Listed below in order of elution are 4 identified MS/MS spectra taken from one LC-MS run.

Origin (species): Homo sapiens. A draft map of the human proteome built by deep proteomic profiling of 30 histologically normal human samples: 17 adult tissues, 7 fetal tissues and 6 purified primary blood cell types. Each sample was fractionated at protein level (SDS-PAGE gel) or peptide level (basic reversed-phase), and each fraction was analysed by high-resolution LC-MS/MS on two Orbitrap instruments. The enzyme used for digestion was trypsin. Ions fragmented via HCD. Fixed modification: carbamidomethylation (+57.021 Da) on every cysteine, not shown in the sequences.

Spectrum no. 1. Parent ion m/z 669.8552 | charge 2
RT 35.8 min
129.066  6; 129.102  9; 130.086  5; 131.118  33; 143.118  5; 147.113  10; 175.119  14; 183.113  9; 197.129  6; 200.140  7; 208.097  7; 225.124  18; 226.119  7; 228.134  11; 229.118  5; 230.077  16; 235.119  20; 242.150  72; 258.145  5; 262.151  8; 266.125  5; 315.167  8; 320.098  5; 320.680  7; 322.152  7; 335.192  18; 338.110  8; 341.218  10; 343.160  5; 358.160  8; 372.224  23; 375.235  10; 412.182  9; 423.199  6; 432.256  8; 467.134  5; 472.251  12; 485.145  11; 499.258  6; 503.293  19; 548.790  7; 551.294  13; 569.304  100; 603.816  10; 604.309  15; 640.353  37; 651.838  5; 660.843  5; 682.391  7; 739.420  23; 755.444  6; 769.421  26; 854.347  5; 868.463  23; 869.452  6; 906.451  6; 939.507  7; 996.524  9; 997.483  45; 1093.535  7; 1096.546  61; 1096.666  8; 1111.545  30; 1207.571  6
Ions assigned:
- 175.119: y(1)
- 262.151: y(2)
- 375.235: y(3)
- 503.293: y(4)
- 640.353: y(5)
- 320.680: y(5)++
- 739.420: y(6)
- 868.463: y(7)
- 499.258: y(8)++
- 548.790: y(9)++
- 242.150: b(2)
- 341.218: b(3)
- 603.816: y(10)-H2O++
- 604.309: y(10)-NH3++
- 225.124: b(2)-NH3
- 660.843: parent-NH3++
- 358.160: internal-VEE
Ranked matches:
* LQVEEVHQLSR with an M+1 precursor [90%]
Order not fixed by the main ion series: L1-Q2

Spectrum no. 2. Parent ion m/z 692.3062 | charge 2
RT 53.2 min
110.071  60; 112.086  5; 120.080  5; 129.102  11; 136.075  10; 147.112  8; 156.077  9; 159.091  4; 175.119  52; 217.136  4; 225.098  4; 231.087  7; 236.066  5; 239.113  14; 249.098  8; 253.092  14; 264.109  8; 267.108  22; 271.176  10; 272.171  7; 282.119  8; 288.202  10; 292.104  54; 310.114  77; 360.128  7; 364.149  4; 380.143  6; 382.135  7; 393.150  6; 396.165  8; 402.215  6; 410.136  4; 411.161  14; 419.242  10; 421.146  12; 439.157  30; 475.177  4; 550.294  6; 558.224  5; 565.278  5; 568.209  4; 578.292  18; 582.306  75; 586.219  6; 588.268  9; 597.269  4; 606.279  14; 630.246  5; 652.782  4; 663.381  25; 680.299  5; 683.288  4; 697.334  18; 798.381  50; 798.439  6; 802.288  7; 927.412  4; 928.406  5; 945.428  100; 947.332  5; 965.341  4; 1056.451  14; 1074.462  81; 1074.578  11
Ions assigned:
- 175.119: y(1)
- 288.202: y(2)
- 419.242: y(3)
- 582.306: y(4)
- 697.334: y(5)
- 798.381: y(6)
- 606.279: y(9)++
- 310.114: b(3)
- 439.157: b(4)
- 586.219: b(5)
- 271.176: y(2)-NH3
- 402.215: y(3)-NH3
- 565.278: y(4)-NH3
- 680.299: y(5)-NH3
- 597.269: y(9)-H2O++
- 292.104: b(3)-H2O
- 421.146: b(4)-H2O
- 568.209: b(5)-H2O
- 282.119: a(3)
- 411.161: a(4)
- 225.098: internal-DH-CO
- 239.113: internal-HE-CO
- 249.098: internal-HE-H2O
- 253.092: internal-DH
- 267.108: internal-HE
- 364.149: internal-FTD
- 380.143: internal-TDY
- 382.135: internal-DHE
- 410.136: internal-DYM
- 110.071: immonium H
- 112.086: immonium R-NH3
- 120.080: immonium F
- 136.075: immonium Y
Ranked matches:
* GDHEFTDYMIR [99%]
Order not fixed by the main ion series: G1-D2

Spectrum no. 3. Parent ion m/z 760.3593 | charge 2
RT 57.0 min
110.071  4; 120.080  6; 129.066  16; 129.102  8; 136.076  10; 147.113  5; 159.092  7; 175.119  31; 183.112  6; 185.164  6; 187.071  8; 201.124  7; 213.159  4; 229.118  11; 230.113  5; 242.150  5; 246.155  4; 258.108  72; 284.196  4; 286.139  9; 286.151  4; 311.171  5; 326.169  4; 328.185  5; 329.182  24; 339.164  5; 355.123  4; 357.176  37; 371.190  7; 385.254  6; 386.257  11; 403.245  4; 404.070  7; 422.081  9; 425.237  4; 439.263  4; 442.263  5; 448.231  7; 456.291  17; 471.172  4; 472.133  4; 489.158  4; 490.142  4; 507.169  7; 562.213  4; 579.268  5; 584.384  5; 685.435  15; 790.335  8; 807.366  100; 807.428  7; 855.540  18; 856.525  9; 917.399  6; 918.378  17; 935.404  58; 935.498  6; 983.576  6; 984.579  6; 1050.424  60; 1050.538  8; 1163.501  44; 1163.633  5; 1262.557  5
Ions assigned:
- 175.119: y(1)
- 246.155: y(2)
- 448.231: y(4)
- 579.268: y(5)
- 807.366: y(7)
- 129.066: b(2)
- 258.108: b(3)
- 357.176: b(4)
- 790.335: y(7)-NH3
- 339.164: b(4)-H2O
- 230.113: a(3)
- 329.182: a(4)
- 286.139: internal-GEV
- 328.185: internal-VIN[Deamidated]
Ranked matches:
* AGEVIN[Deamidated]QPMMMAAR [85%]
* AGEVINQ[Deamidated]PMMMAAR [10%]
Order not fixed by the main ion series: A1-G2, I5-Q7, P8-M9, M11-A12

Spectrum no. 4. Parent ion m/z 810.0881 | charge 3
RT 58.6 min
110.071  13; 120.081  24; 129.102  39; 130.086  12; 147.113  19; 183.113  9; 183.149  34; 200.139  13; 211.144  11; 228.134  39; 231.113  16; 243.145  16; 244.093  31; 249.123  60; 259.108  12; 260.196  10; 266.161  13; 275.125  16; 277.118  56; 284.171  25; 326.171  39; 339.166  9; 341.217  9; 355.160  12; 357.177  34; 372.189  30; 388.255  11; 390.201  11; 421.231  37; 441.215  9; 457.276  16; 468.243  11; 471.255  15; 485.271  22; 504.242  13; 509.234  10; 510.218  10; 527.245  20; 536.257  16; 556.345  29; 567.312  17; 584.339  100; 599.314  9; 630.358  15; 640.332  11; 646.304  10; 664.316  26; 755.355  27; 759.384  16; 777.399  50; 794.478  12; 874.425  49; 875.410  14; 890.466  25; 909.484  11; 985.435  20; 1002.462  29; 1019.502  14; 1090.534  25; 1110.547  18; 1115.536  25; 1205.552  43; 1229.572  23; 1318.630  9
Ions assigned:
- 147.113: y(1)
- 284.171: y(2)
- 421.231: y(3)
- 536.257: y(4)
- 664.316: y(5)
- 777.399: y(6)
- 243.145: b(2)
- 372.189: b(3)
- 485.271: b(4)
- 584.339: b(5)
- 794.478: b(7)
- 129.102: y(1)-H2O
- 130.086: y(1)-NH3
- 266.161: y(2)-H2O
- 646.304: y(5)-H2O
- 759.384: y(6)-H2O
- 355.160: b(3)-NH3
- 468.243: b(4)-NH3
- 567.312: b(5)-NH3
- 457.276: a(4)
- 556.345: a(5)
- 326.171: internal-PID
- 339.166: internal-NEI-H2O
- 357.177: internal-NEI
- 527.245: internal-PIDSN
- 640.332: internal-PIDSNL
- 110.071: immonium H
Ranked matches:
* KNEIVPIDSNLDAEILQDHHK [99%]
Order not fixed by the main ion series: K1-N2, P6-I7, D8-I15